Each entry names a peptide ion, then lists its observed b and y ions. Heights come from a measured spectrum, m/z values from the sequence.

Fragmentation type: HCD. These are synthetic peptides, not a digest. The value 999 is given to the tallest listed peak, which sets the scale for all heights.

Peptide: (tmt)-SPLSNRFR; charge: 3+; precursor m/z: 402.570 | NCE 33
{175.119, 372} "y1"
{239.648, 39} "y3²⁺"
{296.669, 59} "y4²⁺"
{317.202, 999} "b1"
{322.187, 196} "y2"
{340.185, 59} "y5²⁺"
{396.727, 39} "y6²⁺"
{414.255, 59} "b2"
{442.761, 313} "b6²⁺"
{445.254, 548} "y7²⁺"
{516.295, 98} "b7²⁺"
{527.339, 215} "b3"
{614.371, 39} "b4"
{679.363, 20} "y5"

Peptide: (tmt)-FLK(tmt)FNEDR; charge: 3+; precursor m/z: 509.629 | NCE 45
{175.119, 999} "y1"
{290.146, 360} "y2"
{377.239, 370} "b1"
{419.188, 40} "y3"
{424.294, 250} "b3²⁺"
{490.323, 200} "b2"
{497.828, 60} "b4²⁺"
{533.231, 60} "y4"
{554.850, 80} "b5²⁺"
{575.825, 30} "y7²⁺"
{619.371, 40} "b6²⁺"
{676.884, 30} "b7²⁺"
{680.300, 110} "y5"
{1037.558, 10} "y6"

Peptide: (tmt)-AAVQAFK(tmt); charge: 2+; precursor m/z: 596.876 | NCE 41
{301.207, 939} "b1"
{372.244, 999} "b2"
{376.276, 889} "y1"
{471.313, 799} "b3"
{523.344, 480} "y2"
{594.381, 619} "y3"
{599.371, 809} "b4"
{670.409, 410} "b5"
{722.440, 320} "y4"
{821.508, 290} "y5"
{892.545, 80} "y6"

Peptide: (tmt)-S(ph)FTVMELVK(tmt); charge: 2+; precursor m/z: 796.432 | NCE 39
{376.276, 999} "y1"
{397.169, 210} "b1"
{475.344, 400} "y2"
{588.428, 350} "y3"
{717.471, 240} "y4"
{744.353, 20} "b4"
{848.511, 350} "y5"
{875.394, 40} "b5"
{947.580, 130} "y6"
{1004.436, 50} "b6"
{1048.627, 90} "y7"
{1195.696, 70} "y8"

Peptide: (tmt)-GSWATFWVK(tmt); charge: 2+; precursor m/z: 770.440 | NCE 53
{287.192, 579} "b1"
{374.224, 999} "b2"
{376.276, 400} "y1"
{475.344, 180} "y2"
{560.303, 649} "b3"
{631.340, 579} "b4"
{661.423, 50} "y3"
{732.388, 250} "b5"
{879.456, 40} "b6"

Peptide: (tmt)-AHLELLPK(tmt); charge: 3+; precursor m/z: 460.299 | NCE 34
{219.637, 40} "b2²⁺"
{237.168, 260} "y2²⁺"
{276.179, 120} "b3²⁺"
{301.207, 20} "b1"
{340.700, 999} "b4²⁺"
{376.276, 130} "y1"
{397.242, 370} "b5²⁺"
{438.266, 210} "b2"
{473.328, 689} "y2"
{551.350, 30} "b3"
{586.413, 30} "y3"
{680.393, 100} "b4"
{699.497, 10} "y4"
{793.477, 50} "b5"

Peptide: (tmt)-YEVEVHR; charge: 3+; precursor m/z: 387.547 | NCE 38
{156.593, 80} "y2²⁺"
{175.119, 549} "y1"
{206.127, 30} "y3²⁺"
{312.178, 310} "y2"
{393.234, 669} "b1"
{411.246, 330} "y3"
{522.276, 999} "b2"
{540.289, 250} "y4"
{621.345, 140} "b3"
{750.387, 50} "b4"

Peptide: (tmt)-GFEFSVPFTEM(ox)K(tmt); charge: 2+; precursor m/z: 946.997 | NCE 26
{376.276, 105} "y1"
{434.260, 105} "b2"
{523.311, 105} "y2"
{563.303, 263} "b3"
{710.371, 158} "b4"
{753.401, 53} "y4"
{797.403, 315} "b5"
{896.472, 999} "b6"
{997.523, 894} "y6"
{1096.591, 105} "y7"
{1140.593, 53} "b8"
{1183.623, 105} "y8"
{1330.691, 105} "y9"
{1370.683, 105} "b10"

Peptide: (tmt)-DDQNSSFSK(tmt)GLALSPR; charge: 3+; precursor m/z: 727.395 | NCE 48
{175.119, 609} "y1"
{272.172, 490} "y2"
{345.197, 629} "b1"
{359.204, 180} "y3"
{460.224, 999} "b2"
{472.288, 90} "y4"
{543.325, 110} "y5"
{588.283, 280} "b3"
{656.409, 40} "y6"
{696.414, 20} "y11²⁺"
{702.326, 210} "b4"
{713.430, 130} "y7"
{734.378, 40} "b9²⁺"
{762.888, 110} "b10²⁺"
{789.358, 90} "b5"
{796.952, 20} "y13²⁺"
{819.430, 40} "b11²⁺"
{854.949, 10} "b12²⁺"
{876.390, 90} "b6"
{1023.458, 40} "b7"
{1110.490, 40} "b8"
{1157.720, 10} "y9"

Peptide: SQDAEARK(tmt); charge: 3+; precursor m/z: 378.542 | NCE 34
{216.098, 130} "b2"
{266.692, 60} "y2²⁺"
{302.211, 869} "y3²⁺"
{366.732, 180} "y4²⁺"
{376.276, 400} "y1"
{402.250, 799} "y5²⁺"
{459.764, 999} "y6²⁺"
{523.793, 90} "y7²⁺"